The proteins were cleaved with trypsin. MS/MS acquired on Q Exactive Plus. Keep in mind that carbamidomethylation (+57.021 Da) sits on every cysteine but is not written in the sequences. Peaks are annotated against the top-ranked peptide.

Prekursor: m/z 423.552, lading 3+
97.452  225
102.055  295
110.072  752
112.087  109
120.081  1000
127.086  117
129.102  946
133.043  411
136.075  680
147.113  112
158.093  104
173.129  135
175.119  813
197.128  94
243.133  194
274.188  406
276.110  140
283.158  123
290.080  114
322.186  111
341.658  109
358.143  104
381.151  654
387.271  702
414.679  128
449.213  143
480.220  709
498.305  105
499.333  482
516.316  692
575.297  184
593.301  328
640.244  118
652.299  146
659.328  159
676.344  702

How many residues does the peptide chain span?
Residues: 11.

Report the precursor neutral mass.
By the relation M = (m/z − 1.00728) × 3, M is 1267.634 Da.

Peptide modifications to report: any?
Negative.

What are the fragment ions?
{"175.12": "y1", "274.19": "y2", "387.27": "y3", "516.32": "y4", "676.34": "y5", "381.15": "b4", "480.22": "b5", "593.30": "b6", "158.09": "y1-NH3", "498.31": "y4-H2O", "575.30": "b6-H2O", "243.13": "int EL", "290.08": "int CE", "102.06": "immonium E", "110.07": "immonium H", "112.09": "immonium R-NH3", "133.04": "immonium C(cam)"}

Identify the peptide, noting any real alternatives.
GGHEVLCELVR
Confidence: confident, 99%

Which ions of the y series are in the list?
y1, y2, y3, y4 and y5.